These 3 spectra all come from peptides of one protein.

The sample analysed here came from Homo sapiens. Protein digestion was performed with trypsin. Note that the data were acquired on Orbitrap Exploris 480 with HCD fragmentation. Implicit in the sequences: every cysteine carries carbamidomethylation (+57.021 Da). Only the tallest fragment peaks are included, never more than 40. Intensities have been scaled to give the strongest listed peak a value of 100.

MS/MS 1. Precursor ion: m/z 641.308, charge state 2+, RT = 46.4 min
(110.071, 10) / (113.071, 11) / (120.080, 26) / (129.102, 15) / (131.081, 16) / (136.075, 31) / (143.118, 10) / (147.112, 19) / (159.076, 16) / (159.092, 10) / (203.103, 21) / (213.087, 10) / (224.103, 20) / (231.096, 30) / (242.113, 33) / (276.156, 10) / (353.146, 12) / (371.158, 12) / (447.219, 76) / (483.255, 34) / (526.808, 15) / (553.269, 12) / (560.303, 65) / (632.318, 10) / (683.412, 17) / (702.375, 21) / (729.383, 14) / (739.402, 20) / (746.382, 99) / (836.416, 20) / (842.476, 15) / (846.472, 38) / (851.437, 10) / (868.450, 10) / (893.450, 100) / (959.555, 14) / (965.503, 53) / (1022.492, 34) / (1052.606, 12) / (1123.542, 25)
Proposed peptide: GTTEFWLGNEK
Match confidence: near certain, 99%
Next best: nothing close
Fragment annotation:
y7	893.450
y6	746.382
y4	447.219
y5	560.303
y8	1022.492
b3-H2O	242.113
TE internal	231.096
F immonium	120.080
y9	1123.542
TT internal	203.103
y1	147.112
a2	131.081
b2	159.076
y1-H2O	129.102
b4-H2O	371.158
y9-H2O 2+	553.269
W immonium	159.092
TE-H2O internal	213.087
y2	276.156

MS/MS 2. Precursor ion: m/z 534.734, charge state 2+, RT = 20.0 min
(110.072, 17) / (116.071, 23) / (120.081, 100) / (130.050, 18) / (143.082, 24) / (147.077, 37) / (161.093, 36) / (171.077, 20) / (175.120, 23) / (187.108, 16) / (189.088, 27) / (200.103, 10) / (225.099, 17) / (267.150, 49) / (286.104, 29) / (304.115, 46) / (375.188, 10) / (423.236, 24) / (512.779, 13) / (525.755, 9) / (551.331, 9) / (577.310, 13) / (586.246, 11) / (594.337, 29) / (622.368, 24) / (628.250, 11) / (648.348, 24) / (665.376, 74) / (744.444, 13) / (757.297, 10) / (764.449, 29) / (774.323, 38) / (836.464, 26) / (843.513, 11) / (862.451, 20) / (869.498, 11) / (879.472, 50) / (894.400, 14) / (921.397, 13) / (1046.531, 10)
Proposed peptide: FFTSHNGMQ
Match confidence: near certain, 99%
Next best: nothing close
Fragment annotation:
F immonium	120.081
a2	267.150
y7	774.323
y1	147.077
y1-NH3	130.050
H immonium	110.072
y8	921.397
y5	586.246
y7-NH3	757.297

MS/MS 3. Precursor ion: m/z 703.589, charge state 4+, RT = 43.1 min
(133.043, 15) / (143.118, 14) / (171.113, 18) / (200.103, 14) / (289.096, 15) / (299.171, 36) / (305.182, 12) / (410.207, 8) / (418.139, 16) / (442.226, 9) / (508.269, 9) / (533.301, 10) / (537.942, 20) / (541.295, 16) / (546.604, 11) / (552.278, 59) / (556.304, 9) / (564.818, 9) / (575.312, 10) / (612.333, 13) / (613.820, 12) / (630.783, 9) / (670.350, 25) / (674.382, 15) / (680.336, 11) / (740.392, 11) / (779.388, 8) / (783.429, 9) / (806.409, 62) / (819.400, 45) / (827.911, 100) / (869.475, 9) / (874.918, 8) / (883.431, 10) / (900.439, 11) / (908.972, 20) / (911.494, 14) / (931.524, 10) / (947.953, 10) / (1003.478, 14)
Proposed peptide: VAQLEAQCQEPCK(carb)DTVQIHDITGK
Match confidence: very likely, 90%
Next best: nothing close
Fragment annotation:
y14 2+	827.911
y14 3+	552.278
y14-NH3 2+	819.400
b3	299.171
y6	670.350
b2	171.113
CQE internal	418.139
b5	541.295
C(cam) immonium	133.043
QC internal	289.096
y8	911.494
a2	143.118
AQ internal	200.103
b6	612.333
y11 2+	613.820
y3	305.182
b7	740.392
y15-H2O 2+	883.431
y16-NH3 2+	947.953
y10 2+	556.304
AQLE internal	442.226
y7	783.429
y13 2+	779.388

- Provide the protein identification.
  Fibrinogen gamma chain (FGG, P02679).

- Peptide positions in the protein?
  VAQLEAQCQEPCKDTVQIHDITGK (154-177), GTTEFWLGNEK (248-258), FFTSHNGMQ (329-337).

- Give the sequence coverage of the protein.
  44 of its 453 residues (10%).